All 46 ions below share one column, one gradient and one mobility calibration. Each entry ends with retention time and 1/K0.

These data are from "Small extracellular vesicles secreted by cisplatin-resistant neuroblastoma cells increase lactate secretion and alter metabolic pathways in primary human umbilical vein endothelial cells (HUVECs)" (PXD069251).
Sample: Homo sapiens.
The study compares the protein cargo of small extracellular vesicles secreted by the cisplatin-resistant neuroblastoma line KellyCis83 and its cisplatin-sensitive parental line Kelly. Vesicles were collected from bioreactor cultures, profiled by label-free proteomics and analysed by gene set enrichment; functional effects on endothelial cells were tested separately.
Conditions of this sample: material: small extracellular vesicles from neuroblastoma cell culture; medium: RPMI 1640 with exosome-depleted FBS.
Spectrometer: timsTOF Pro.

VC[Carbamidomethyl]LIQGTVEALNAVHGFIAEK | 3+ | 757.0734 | 54.1 min | 1.014
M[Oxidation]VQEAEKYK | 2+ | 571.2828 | 9.1 min | 0.896
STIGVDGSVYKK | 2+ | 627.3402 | 15.3 min | 0.959
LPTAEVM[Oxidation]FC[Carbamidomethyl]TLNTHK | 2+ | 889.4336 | 29.1 min | 1.128
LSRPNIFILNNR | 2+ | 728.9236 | 32.2 min | 0.999
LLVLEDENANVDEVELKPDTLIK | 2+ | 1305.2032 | 44.4 min | 1.372
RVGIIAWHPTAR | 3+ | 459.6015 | 20.9 min | 0.799
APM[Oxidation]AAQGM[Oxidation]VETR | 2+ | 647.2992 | 10.1 min | 0.926
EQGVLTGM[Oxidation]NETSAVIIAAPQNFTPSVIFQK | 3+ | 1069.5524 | 52.6 min | 1.219
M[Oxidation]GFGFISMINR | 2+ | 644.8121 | 43.9 min | 0.939
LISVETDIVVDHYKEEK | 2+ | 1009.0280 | 29.6 min | 1.230
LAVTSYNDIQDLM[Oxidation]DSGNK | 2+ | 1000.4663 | 32.6 min | 1.156
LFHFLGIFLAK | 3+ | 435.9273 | 50.3 min | 0.786
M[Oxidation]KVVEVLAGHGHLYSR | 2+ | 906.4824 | 18.3 min | 1.163
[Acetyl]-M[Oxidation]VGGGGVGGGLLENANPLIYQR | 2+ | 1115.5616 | 50.2 min | 1.396
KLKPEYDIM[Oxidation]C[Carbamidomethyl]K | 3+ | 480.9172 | 12.4 min | 0.782
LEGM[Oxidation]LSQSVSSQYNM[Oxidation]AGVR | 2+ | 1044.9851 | 24.9 min | 1.143
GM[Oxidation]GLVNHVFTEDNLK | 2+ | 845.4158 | 27.7 min | 1.091
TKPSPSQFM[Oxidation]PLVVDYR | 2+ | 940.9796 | 31.0 min | 1.108
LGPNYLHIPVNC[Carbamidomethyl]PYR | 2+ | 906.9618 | 34.0 min | 1.105
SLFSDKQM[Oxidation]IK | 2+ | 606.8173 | 17.0 min | 0.920
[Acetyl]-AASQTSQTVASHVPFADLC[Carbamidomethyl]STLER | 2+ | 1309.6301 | 45.0 min | 1.376
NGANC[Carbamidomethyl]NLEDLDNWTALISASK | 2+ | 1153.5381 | 51.2 min | 1.258
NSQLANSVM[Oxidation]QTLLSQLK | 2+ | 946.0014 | 45.7 min | 1.144
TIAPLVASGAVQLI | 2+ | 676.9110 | 54.6 min | 0.972
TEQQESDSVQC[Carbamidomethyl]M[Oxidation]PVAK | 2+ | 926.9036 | 12.5 min | 1.085
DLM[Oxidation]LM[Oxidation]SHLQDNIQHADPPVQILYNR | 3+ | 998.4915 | 39.8 min | 1.037
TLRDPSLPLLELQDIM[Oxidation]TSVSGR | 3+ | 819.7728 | 49.2 min | 0.973
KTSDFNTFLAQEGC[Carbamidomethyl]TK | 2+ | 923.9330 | 27.1 min | 1.102
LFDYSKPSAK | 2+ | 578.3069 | 16.3 min | 0.908
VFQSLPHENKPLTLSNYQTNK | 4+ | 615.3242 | 25.6 min | 0.895
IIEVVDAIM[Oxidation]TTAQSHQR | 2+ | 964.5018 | 32.9 min | 1.238
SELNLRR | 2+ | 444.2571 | 10.7 min | 0.791
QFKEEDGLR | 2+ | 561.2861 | 11.9 min | 0.888
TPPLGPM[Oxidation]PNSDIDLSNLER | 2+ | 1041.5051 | 37.8 min | 1.169
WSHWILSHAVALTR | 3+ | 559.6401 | 34.1 min | 0.892
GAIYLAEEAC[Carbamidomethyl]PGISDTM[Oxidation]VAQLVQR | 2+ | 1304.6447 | 44.4 min | 1.326
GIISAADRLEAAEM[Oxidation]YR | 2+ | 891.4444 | 31.2 min | 1.160
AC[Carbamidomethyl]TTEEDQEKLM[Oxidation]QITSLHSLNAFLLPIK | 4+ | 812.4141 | 49.0 min | 1.025
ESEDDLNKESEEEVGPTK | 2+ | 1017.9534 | 15.9 min | 1.139
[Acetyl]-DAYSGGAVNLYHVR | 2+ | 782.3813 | 27.7 min | 1.120
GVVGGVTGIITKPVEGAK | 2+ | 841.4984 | 30.6 min | 1.170
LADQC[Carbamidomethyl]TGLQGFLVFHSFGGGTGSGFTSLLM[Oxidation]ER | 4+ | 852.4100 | 55.9 min | 1.085
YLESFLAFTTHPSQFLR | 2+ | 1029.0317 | 49.7 min | 1.269
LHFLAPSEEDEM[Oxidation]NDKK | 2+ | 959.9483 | 18.2 min | 1.127
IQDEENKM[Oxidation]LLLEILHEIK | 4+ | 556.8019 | 46.3 min | 0.841